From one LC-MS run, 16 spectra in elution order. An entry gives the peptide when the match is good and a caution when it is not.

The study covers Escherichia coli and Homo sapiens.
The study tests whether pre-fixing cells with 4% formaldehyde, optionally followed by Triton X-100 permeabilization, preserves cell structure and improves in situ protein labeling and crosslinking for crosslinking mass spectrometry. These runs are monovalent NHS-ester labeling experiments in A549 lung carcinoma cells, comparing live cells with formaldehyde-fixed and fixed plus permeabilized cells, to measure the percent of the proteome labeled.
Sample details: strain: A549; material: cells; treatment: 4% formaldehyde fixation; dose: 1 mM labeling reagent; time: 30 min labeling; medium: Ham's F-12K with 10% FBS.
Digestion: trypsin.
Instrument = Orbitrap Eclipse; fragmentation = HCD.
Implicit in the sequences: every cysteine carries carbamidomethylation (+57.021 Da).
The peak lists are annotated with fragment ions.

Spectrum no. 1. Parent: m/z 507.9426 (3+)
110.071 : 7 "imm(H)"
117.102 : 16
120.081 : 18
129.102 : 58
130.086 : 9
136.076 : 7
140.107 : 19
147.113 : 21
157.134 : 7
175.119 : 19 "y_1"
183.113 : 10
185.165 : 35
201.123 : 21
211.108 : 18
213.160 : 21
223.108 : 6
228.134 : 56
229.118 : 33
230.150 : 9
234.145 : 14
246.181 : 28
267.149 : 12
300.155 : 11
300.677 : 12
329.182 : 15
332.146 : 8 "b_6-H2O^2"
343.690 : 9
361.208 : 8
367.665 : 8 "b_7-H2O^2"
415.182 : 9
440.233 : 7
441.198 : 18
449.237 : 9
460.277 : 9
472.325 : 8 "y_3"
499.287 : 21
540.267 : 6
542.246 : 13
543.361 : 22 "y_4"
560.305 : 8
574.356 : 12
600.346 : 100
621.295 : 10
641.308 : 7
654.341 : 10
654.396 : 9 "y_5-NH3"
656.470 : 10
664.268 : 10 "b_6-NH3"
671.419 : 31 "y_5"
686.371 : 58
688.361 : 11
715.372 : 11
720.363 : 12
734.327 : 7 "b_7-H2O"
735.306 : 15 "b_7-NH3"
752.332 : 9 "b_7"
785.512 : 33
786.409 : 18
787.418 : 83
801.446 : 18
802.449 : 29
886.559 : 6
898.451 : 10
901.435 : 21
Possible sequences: {"QATHDQAVQALK(prop)R": 0.40}
Measured neutral mass: 1520.806 Da

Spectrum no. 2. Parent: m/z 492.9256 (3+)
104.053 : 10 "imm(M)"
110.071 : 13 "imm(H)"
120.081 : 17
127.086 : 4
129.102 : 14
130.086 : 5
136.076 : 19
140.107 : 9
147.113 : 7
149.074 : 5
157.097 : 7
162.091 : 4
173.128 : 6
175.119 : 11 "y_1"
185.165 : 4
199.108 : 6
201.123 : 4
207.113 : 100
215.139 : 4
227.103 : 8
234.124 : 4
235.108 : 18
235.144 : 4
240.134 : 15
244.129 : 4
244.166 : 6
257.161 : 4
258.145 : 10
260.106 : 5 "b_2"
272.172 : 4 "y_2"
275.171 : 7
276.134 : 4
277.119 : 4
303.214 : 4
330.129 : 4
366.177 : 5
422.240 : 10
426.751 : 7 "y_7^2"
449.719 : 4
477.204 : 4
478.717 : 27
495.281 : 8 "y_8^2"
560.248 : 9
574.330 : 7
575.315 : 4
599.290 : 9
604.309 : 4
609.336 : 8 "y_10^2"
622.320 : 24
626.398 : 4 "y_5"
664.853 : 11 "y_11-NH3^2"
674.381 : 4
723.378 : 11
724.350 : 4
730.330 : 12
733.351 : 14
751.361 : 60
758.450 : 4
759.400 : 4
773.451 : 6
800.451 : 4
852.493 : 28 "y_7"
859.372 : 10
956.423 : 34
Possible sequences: {"MQVEHPEK(prop)AVPR": 0.85}
Monoisotopic mass: 1475.7555 Da; Protein match: Procollagen galactosyltransferase 1 (COLGALT1, Q8NBJ5); Measured neutral mass: 1475.755 Da

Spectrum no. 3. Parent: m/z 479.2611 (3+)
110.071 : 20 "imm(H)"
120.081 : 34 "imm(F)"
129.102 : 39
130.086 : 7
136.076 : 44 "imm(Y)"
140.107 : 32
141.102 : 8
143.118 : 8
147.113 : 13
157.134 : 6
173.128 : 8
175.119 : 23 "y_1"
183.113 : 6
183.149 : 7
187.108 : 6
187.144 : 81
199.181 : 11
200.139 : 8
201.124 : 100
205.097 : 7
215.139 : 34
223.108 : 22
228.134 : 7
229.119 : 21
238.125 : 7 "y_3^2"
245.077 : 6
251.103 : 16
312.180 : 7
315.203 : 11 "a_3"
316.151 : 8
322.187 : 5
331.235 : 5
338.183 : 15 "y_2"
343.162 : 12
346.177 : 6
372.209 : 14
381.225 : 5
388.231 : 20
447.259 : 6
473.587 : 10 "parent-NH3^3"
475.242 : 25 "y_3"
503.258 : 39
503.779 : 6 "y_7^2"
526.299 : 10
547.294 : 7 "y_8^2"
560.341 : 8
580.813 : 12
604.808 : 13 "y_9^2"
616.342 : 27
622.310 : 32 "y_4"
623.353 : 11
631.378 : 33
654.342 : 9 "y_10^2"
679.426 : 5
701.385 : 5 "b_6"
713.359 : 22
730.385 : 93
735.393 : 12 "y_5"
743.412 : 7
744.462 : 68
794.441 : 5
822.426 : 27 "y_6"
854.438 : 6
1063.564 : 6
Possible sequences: {"KVDSK(prop)SLFHYR": 0.90}
Monoisotopic mass: 1434.7619 Da; Protein match: Carbamoyl-phosphate synthase [ammonia], mitochondrial (CPS1, P31327); Measured neutral mass: 1434.761 Da

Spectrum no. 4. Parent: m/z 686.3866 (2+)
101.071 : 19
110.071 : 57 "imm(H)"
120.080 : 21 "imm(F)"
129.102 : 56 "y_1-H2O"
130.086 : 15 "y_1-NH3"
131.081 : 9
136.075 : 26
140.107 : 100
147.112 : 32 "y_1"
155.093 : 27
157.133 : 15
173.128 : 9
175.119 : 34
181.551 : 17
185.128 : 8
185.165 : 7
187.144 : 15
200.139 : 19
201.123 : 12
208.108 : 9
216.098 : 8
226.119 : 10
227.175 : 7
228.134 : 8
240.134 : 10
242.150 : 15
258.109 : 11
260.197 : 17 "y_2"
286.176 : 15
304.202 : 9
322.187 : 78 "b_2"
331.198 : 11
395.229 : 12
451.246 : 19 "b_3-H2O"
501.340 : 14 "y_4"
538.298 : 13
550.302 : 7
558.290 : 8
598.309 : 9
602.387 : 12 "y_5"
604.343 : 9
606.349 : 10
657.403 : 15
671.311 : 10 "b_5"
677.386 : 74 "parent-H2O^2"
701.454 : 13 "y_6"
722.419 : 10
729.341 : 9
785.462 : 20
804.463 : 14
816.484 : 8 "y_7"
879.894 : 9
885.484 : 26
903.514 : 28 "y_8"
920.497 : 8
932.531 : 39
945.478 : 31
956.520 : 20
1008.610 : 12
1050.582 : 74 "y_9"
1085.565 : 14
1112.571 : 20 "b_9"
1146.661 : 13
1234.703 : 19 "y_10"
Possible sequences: {"HK(prop)FSDVTGK(prop)IK": 0.90}
Monoisotopic mass: 1370.7558 Da; Protein match: Myoferlin (MYOF, Q9NZM1); Measured neutral mass: 1370.759 Da

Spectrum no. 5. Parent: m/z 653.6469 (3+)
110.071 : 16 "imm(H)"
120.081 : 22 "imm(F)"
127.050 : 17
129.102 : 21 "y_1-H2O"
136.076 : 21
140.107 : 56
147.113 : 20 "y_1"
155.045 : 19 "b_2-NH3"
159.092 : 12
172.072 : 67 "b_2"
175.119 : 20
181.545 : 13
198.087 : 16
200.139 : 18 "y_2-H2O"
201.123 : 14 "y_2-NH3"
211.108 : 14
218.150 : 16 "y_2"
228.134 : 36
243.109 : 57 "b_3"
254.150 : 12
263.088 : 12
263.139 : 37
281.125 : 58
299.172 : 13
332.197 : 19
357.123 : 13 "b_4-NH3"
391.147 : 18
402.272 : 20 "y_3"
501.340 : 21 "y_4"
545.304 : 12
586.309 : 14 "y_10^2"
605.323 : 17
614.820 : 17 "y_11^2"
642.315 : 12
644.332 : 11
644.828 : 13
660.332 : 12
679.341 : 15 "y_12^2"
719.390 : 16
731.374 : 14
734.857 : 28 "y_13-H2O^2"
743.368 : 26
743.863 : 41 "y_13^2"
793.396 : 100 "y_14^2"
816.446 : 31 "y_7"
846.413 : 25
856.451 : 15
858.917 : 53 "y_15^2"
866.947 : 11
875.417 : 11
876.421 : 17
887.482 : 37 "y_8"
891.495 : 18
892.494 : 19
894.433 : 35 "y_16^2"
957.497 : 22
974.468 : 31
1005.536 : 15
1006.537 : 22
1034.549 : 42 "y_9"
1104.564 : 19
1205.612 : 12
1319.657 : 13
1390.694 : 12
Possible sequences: {"GNAMVEEGHFAAEDVK(prop)AK": 0.90}
Monoisotopic mass: 1957.9204 Da; Protein match: Spectrin alpha chain, non-erythrocytic 1 (SPTAN1, Q13813); Measured neutral mass: 1957.919 Da

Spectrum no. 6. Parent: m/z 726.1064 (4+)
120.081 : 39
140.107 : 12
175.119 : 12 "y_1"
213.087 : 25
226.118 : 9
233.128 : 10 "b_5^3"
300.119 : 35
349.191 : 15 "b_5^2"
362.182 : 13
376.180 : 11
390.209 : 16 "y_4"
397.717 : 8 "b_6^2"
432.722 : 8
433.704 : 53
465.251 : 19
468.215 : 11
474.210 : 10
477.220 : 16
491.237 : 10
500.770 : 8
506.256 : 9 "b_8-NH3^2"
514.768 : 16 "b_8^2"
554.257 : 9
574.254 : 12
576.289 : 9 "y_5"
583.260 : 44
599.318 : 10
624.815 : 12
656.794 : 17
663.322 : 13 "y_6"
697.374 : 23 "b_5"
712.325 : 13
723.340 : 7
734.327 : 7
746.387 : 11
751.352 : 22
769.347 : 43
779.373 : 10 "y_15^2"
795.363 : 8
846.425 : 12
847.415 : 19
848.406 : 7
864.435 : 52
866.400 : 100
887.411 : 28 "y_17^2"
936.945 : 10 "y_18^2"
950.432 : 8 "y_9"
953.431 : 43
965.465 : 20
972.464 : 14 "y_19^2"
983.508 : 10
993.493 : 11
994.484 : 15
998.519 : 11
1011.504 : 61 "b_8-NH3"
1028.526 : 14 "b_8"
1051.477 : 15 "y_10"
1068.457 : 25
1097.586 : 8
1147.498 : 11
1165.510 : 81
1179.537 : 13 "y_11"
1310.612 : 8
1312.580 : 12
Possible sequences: {"K(prop)NNRQPYAVSELAGHQTSAESWGTGR with an M+1 precursor": 0.55, "(prop)-KNNRQPYAVSELAGHQTSAESWGTGR with an M+1 precursor": 0.20}
Measured neutral mass: 2900.396 Da (M+1 peak)

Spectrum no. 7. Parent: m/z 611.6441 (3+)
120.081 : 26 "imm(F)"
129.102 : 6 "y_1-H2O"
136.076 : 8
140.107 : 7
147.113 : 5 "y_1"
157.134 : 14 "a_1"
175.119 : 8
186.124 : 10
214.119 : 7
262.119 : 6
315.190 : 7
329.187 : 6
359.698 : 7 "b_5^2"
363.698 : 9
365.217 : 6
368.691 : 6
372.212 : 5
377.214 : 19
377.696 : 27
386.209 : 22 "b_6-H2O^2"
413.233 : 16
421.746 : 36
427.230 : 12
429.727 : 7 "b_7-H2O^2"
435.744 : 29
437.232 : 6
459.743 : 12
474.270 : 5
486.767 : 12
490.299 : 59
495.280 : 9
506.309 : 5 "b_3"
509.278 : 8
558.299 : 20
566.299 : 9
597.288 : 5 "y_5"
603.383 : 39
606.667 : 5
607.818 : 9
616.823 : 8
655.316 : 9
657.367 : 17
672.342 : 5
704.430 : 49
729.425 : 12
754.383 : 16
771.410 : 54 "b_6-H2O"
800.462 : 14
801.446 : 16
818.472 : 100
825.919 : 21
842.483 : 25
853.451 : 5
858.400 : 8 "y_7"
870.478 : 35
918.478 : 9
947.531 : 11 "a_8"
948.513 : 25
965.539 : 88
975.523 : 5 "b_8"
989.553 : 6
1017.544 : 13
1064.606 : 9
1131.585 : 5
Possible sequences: {"K(prop)K(prop)HPDASVNFSEFSK": 0.30}
Measured neutral mass: 1831.910 Da

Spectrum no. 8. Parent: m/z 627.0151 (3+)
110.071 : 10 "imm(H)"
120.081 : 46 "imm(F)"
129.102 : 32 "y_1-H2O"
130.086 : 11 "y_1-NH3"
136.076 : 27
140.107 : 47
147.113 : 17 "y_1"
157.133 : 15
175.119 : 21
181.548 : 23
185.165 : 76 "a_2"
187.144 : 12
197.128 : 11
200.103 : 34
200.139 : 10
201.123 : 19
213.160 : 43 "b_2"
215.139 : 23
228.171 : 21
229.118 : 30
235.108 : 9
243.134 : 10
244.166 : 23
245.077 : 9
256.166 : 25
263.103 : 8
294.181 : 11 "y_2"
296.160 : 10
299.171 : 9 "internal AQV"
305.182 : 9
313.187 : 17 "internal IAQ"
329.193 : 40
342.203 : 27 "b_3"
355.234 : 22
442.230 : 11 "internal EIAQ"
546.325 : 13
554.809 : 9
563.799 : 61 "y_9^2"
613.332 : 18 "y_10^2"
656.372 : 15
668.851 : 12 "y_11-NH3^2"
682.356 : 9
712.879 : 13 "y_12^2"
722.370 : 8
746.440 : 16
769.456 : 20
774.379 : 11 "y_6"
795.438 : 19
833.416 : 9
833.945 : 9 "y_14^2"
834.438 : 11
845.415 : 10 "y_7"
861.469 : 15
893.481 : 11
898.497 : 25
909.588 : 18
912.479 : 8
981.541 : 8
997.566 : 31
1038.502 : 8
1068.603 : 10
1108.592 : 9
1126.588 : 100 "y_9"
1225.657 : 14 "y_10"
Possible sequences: {"LVEIAQVPK(prop)AHVDEFK": 0.90}
Monoisotopic mass: 1878.0251 Da; Protein match: UTP--glucose-1-phosphate uridylyltransferase (UGP2, Q16851); Measured neutral mass: 1878.023 Da

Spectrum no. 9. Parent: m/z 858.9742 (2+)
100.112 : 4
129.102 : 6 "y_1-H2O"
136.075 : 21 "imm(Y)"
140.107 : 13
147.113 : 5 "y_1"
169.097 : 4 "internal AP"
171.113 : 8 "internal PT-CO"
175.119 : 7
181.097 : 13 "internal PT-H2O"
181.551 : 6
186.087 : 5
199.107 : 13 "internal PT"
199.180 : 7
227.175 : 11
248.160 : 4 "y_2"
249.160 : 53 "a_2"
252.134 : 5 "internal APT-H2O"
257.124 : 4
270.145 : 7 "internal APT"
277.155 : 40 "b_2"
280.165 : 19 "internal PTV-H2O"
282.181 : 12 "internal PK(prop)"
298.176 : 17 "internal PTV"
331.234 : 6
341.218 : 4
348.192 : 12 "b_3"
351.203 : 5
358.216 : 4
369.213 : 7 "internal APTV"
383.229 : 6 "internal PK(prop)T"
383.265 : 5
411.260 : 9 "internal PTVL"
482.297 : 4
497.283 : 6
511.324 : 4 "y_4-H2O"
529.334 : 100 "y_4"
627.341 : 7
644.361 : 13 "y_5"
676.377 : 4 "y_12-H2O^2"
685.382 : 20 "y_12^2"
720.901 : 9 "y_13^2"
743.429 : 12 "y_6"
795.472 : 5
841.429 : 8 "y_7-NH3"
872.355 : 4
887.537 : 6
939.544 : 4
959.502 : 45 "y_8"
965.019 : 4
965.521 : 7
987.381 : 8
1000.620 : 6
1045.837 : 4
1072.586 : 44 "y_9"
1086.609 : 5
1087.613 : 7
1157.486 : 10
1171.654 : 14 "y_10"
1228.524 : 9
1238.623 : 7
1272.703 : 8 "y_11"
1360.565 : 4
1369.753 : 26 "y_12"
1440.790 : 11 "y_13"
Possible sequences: {"YIAPTVLTDVDPK(prop)TK": 0.85}
Monoisotopic mass: 1715.9346 Da; Protein match: Aldehyde dehydrogenase family 3 member A2 (ALDH3A2, P51648); Measured neutral mass: 1715.934 Da

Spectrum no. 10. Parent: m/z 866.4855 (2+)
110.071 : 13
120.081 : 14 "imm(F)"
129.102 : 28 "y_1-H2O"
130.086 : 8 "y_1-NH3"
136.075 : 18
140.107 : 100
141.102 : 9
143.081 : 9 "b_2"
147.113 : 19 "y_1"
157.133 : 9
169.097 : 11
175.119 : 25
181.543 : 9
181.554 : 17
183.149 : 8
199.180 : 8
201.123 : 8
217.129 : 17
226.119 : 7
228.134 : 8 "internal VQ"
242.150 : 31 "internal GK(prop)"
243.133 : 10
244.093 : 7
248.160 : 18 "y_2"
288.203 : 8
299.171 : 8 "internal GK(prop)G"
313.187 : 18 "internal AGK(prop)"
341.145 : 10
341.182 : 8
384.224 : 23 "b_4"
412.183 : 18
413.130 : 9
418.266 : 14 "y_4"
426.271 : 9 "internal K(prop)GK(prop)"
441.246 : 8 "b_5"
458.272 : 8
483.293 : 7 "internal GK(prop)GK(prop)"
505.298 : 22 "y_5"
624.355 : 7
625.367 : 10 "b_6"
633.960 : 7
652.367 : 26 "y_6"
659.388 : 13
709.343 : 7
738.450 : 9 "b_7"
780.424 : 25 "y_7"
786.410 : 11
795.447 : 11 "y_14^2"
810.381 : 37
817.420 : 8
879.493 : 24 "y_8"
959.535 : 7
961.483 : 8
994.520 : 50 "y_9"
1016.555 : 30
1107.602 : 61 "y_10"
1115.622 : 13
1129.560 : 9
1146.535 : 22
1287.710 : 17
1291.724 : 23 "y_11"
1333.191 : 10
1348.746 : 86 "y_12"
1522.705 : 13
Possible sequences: {"AAGK(prop)GK(prop)LDVQFSGLTK": 0.90}
Monoisotopic mass: 1730.9567 Da; Protein match: Filamin-A (FLNA, P21333); Measured neutral mass: 1730.956 Da

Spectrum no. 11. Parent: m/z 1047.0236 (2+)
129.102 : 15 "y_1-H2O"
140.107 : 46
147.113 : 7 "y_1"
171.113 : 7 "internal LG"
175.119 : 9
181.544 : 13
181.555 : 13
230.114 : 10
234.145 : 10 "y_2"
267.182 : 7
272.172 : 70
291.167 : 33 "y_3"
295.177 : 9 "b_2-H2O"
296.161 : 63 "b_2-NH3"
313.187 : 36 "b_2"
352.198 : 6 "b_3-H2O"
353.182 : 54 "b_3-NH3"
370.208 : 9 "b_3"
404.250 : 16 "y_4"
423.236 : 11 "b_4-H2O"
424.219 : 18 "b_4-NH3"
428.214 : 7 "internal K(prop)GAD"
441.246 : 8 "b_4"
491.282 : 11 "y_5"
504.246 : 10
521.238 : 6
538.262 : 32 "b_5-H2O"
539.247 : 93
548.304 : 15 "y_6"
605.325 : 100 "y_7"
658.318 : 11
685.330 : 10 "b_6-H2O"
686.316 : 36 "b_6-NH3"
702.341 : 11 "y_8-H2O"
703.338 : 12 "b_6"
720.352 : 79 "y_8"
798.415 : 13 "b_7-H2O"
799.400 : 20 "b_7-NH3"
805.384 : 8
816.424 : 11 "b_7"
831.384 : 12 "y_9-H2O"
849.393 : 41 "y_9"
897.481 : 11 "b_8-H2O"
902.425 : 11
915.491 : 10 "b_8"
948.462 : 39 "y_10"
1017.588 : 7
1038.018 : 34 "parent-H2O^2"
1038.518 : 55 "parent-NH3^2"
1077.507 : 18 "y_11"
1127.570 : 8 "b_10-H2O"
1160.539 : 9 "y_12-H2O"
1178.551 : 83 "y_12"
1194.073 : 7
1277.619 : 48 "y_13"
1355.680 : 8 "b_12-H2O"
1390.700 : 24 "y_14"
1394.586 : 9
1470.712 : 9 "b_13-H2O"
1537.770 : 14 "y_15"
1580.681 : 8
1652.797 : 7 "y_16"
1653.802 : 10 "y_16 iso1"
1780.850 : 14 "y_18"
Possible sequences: {"QK(prop)GADFLVTEVEN(deam)GGSLGSK": 0.90}
Monoisotopic mass: 2092.0324 Da; Protein match: Pyruvate kinase PKM (PKM, P14618); Measured neutral mass: 2092.033 Da

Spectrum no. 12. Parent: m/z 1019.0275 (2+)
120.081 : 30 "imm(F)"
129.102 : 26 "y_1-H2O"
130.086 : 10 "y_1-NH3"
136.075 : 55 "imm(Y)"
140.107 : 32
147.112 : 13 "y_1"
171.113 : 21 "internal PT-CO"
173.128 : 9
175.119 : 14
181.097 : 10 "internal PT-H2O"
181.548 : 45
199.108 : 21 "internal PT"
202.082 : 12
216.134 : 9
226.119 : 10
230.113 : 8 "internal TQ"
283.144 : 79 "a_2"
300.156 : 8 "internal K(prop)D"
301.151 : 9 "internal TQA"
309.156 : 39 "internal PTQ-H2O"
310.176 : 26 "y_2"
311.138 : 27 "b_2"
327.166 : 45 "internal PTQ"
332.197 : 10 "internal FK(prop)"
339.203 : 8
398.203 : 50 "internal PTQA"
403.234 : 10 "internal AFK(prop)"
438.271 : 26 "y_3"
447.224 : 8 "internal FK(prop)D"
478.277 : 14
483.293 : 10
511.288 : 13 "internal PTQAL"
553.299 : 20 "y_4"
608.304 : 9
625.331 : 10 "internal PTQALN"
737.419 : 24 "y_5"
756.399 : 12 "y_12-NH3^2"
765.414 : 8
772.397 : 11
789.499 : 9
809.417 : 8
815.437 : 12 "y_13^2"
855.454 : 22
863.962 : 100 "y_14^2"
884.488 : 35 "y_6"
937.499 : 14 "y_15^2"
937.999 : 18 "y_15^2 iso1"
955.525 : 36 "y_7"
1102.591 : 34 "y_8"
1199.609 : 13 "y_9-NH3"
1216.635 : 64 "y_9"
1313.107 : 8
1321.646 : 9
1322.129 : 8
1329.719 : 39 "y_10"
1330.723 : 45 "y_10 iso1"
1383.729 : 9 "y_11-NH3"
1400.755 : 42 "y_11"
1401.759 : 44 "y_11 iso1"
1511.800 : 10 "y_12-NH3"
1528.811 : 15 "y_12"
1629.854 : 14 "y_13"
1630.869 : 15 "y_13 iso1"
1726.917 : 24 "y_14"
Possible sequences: {"YFPTQALNFAFK(prop)DKYK": 0.90}
Monoisotopic mass: 2036.0407 Da; Measured neutral mass: 2036.040 Da

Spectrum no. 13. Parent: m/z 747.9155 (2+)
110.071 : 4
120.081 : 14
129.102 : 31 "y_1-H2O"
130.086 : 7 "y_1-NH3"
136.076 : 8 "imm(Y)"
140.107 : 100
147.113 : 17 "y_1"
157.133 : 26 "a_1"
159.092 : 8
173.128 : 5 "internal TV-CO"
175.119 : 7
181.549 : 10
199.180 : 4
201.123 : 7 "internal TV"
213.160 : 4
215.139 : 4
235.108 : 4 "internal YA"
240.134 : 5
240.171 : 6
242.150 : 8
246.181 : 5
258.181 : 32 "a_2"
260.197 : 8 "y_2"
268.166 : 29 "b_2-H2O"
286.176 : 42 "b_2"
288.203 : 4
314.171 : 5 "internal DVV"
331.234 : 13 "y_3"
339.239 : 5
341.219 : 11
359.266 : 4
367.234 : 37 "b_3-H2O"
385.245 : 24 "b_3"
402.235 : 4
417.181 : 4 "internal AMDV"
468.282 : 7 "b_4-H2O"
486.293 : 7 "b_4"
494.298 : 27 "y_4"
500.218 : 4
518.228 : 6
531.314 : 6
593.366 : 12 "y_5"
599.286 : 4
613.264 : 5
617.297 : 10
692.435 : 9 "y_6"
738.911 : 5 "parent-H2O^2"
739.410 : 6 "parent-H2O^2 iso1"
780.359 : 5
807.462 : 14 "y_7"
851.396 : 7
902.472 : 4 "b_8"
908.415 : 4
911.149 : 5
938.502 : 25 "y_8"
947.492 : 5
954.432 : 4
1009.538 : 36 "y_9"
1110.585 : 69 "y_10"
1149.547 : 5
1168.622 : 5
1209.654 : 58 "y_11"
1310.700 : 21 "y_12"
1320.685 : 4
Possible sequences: {"K(prop)TVTAMDVVYALK": 0.90}
Monoisotopic mass: 1493.8164 Da; Protein match: Histone H4 (H4C1, P62805); Measured neutral mass: 1493.816 Da

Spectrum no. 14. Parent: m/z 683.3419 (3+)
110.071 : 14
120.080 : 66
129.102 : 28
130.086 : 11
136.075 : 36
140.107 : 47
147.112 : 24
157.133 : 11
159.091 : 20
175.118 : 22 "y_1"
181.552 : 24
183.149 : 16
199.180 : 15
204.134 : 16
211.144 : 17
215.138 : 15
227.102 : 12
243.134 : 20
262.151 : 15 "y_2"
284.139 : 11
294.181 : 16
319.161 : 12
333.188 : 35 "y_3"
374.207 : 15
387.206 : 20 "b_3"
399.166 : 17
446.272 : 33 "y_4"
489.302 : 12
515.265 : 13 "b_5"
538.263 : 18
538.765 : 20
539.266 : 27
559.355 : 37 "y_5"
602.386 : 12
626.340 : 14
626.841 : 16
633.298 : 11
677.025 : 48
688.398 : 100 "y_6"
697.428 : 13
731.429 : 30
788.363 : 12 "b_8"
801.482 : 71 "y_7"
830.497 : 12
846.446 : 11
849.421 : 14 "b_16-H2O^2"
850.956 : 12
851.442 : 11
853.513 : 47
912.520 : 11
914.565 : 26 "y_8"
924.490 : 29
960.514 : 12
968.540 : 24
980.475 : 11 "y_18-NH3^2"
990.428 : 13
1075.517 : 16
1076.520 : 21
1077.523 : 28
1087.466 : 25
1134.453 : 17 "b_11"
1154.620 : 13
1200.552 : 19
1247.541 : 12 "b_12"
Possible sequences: {"AMK(prop)GAGTDEGCLIEILASR": 0.85}
Monoisotopic mass: 2047.0078 Da; Protein match: Annexin A4 (ANXA4, P09525); Measured neutral mass: 2047.004 Da

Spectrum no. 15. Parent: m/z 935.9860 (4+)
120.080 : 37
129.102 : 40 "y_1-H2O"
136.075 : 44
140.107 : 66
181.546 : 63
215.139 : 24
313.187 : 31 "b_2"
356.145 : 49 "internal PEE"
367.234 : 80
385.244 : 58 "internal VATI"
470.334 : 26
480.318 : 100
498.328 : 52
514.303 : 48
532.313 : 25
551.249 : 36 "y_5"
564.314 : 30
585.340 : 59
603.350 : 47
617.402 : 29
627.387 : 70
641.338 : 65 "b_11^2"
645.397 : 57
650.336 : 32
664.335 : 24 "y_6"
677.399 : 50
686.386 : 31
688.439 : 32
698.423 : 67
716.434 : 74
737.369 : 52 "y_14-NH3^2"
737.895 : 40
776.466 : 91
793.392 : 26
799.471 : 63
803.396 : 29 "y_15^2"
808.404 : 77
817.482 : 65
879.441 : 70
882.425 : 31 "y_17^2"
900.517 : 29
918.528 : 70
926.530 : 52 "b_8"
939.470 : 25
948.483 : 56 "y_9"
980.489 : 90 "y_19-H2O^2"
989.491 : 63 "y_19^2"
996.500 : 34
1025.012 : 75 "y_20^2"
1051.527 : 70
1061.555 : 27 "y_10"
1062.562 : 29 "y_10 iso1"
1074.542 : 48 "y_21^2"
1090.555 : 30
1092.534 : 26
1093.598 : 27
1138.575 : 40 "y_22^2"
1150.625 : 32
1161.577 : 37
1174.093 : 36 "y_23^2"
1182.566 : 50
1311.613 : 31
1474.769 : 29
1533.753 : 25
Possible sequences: {"K(prop)QSKPVTTPEEIAQVATISAN(deam)GDKEIGNIISDAMK": 0.40}
Measured neutral mass: 3739.915 Da

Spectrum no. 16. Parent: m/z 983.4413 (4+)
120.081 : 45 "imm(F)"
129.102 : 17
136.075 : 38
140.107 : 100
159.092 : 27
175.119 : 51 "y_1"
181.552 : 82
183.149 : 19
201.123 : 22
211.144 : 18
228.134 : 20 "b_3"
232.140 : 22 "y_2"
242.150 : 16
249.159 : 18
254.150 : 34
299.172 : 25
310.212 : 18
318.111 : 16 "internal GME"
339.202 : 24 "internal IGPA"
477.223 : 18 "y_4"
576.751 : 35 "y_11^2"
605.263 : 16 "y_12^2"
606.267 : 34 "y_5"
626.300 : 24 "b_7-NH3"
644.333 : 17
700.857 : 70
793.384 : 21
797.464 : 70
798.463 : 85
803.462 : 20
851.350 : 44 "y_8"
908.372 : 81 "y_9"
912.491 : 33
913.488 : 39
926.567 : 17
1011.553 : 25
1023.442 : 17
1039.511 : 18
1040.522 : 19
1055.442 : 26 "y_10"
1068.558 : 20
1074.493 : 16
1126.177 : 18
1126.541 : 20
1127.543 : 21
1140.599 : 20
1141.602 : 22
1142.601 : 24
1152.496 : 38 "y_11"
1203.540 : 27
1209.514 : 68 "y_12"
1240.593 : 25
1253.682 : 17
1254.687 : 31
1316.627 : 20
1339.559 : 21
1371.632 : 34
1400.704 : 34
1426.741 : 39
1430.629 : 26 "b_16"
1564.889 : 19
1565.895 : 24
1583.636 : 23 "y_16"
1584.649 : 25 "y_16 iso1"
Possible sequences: {"GIGMGNIGPAGMGMEGIGFGINK(prop)MGGMEGPFGGGMENMGR with an M+1 precursor": 0.40}
Measured neutral mass: 3929.736 Da (M+1 peak)